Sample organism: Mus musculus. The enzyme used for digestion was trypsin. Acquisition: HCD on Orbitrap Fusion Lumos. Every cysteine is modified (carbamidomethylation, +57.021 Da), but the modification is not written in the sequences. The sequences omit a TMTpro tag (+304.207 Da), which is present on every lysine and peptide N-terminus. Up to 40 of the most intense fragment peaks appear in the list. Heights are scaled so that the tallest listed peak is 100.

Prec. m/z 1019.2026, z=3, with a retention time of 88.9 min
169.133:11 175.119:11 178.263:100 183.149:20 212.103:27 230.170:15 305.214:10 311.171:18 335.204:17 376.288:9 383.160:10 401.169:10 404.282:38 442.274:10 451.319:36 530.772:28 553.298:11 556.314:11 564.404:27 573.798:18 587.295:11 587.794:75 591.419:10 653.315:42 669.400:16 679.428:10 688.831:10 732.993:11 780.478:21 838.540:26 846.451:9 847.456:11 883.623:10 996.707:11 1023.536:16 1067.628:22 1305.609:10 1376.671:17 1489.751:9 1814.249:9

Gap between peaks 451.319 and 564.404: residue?
Between the peaks lies a gap of 113.085, matching leucine or isoleucine (L/I), for which the residue mass is 113.084.

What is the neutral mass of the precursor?
3054.586 Da; that is (m/z − 1.00728) times 3.

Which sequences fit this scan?
HNLFEDNMALPSESVSSLTDLK
Match confidence: 99%

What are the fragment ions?
451.319 y(1)
564.404 y(2)
679.428 y(3)
780.478 y(4)
1067.628 y(7)
442.274 b(1)
556.314 b(2)
669.400 b(3)
335.204 b(3)^2
530.772 b(6)^2
587.794 b(7)^2
653.315 b(8)^2
688.831 b(9)^2
1489.751 b(10)
401.169 PSES internal
305.214 tag ion